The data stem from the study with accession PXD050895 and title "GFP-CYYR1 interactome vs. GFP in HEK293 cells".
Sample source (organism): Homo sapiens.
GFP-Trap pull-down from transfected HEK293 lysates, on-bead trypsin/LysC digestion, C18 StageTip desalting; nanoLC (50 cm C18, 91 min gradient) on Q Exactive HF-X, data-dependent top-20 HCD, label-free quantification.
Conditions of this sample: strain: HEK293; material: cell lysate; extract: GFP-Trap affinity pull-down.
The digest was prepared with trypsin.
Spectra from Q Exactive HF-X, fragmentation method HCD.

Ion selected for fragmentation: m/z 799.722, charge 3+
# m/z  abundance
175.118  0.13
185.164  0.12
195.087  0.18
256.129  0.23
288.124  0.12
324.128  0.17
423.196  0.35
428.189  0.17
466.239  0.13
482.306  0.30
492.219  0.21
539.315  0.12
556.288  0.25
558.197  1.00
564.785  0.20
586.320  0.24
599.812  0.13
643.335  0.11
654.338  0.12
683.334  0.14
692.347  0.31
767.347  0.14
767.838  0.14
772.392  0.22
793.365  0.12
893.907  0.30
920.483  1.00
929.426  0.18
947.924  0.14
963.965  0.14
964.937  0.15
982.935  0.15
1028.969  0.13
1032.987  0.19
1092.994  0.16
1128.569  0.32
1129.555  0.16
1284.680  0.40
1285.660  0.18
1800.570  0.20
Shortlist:
- LVGAGAAAGESCPDAPRAPQTSSQR - 90%
Elemental formula: C97H161N33O36S; Explained intensity: 14%; Backbone bonds with an ion: 7 of 24; Protein: AP-4 complex accessory subunit Tepsin (TEPSIN, Q96N21); Taxon: Homo sapiens
Fragment matches: 893.91 is y17^2, 929.43 is y18^2, 1092.99 is y23^2, 964.94 is y19^2, 1028.97 is y21^2, 599.81 is y11^2, 175.12 is y1, 185.16 is a2